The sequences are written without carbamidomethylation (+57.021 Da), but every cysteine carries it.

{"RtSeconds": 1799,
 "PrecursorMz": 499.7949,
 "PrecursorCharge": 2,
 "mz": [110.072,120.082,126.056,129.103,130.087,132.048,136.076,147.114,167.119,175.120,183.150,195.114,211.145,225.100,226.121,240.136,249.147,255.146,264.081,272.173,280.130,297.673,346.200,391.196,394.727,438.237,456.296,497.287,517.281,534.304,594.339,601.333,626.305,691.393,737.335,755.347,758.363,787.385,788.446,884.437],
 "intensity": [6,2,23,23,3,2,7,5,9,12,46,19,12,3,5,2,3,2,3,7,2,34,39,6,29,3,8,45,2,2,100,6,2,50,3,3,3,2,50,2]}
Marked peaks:
175.120  y1
272.173  y2
497.287  y4
249.147  y4++
594.339  y5
297.673  y5++
691.393  y6
346.200  y6++
788.446  y7
394.727  y7++
211.145  b2
255.146  y2-NH3
183.150  a2
167.119  int(PP-CO)
195.114  int(PP)
226.121  int(PQ)
517.281  int(PPPPQ)
Putative peptide: PIPPPPQPR (confidence 99%)
Calculated mass: 997.5709 Da
Error: +4.3 ppm
Explained intensity: 79%
Protein: Zyxin (ZYX, Q15942)
Protein positions: 130-138
Species: Homo sapiens
Neutral mass: 997.575 Da

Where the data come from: Sample from Homo sapiens. Which fragmentation method? HCD.